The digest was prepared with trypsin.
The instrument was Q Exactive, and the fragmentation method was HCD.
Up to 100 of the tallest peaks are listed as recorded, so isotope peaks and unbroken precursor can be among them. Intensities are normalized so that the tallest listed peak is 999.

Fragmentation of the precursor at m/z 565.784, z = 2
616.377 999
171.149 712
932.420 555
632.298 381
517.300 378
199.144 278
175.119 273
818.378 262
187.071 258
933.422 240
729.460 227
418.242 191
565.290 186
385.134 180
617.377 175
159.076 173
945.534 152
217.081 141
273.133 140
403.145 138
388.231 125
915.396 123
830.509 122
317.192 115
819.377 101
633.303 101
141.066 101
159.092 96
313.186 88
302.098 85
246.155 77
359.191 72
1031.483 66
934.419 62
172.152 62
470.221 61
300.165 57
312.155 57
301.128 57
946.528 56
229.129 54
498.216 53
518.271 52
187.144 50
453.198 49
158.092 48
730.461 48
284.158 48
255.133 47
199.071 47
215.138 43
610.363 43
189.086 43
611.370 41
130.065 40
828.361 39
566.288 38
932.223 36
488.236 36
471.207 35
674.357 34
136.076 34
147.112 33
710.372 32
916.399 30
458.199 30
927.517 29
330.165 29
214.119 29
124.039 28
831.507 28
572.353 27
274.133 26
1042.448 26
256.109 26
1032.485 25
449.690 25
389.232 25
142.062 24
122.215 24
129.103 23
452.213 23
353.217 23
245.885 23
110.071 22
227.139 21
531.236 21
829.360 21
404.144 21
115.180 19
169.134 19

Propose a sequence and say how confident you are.
* VVNWDEAAAR	99%

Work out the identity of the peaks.
y1-NH3	158.09
imm W	159.09
a2	171.15
a2 M+1	172.15
y1	175.12
b2	199.14
VN internal	214.12
y2-NH3	229.13
y2	246.16
NW-CO internal	273.13
y3-NH3	300.17
NW internal	301.13
b3	313.19
y3	317.19
y4	388.23
y4 M+1	389.23
y8-NH3++	458.20
y6	632.30
y6 M+1	633.30
y7	818.38
y7 M+1	819.38
y8-NH3	915.40
y8-NH3 M+1	916.40
y8	932.42
y8 M+1	933.42
y8 M+2	934.42
y9	1031.48
y9 M+1	1032.49

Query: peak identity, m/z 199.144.
The annotation at m/z 199.144 is b2, which stands for the first 2 residues (VV), charge 1+.